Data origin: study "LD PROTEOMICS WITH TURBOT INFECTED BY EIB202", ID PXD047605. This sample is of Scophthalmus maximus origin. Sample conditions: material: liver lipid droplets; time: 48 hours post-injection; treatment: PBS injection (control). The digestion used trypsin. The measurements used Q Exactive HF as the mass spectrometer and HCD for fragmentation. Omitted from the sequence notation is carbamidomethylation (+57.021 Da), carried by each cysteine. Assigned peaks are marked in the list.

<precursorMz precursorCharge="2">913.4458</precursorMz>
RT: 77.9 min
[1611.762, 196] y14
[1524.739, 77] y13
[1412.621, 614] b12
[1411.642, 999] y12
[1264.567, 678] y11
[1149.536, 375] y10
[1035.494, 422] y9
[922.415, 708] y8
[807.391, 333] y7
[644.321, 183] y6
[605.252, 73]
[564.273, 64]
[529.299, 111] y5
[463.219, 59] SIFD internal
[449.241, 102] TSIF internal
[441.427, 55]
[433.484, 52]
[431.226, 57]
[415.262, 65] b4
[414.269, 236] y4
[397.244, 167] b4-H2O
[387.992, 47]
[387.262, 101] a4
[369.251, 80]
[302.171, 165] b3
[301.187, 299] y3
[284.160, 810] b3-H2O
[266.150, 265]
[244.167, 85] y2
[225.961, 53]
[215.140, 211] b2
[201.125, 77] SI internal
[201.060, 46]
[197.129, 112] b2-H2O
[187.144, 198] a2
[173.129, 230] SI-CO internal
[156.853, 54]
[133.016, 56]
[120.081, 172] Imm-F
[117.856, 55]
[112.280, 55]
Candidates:
1. ITSIFDNLDYDDIGPK 0.99
Formula: C82H124N18O29
Calculated mass: 1824.8782 Da
Precursor error: -0.6 ppm
Share of listed intensity explained: 88%
Bond coverage: 13 of 15
Source protein: Rhomboid 5 homolog 1b (Drosophila) (LOC118287910, A0A8D3CDU4)
Position in protein: 12-27
Observed mass: 1824.877 Da
Stretches of unproven order: I1-T2, P15-K16